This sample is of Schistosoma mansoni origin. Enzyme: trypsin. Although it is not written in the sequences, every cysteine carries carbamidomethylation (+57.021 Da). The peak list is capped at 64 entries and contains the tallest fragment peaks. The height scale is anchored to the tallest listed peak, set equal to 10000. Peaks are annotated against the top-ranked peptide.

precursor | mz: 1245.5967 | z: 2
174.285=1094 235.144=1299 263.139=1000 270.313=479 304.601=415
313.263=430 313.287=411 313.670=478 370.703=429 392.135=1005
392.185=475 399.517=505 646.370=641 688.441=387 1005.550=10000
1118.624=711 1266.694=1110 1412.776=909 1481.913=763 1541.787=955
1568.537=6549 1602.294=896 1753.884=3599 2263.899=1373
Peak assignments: y8 1005.550, y14 1753.884, a2 235.144, b2 263.139, y12 1541.787, y11 1412.776, y9 1118.624, y5 646.370, b3 392.185
Assignment: YVEEESPDEFFIPYVWSVVR - fairly high
Modifications: none
Chemical formula: C119H164N24O35
Calculated mass: 2489.1791 Da
Explained intensity: 55%
Cleavages seen: 8 of 19
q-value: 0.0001
Source protein: Dymeclin (A0A3Q0KI24)
Organism: Schistosoma mansoni
Measured neutral mass: 2489.179 Da
Residues whose order the peaks leave open: Y1-V2, E4-S6, P7-D8, P13-V15, W16-R20